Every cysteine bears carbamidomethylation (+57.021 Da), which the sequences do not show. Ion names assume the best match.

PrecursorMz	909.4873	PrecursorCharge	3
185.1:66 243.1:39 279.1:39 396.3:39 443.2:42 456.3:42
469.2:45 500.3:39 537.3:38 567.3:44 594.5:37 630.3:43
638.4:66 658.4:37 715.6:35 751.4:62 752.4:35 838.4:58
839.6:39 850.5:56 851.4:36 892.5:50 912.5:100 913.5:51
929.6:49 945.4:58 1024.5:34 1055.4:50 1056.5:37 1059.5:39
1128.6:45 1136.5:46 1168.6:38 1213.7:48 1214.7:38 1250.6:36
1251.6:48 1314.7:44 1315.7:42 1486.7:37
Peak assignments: nothing assigned
Best candidate: no reliable match

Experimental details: The sample is from Homo sapiens. These spectra were measured on Orbitrap Fusion. Low-resolution MS/MS; allow 0.5 m/z on fragment masses.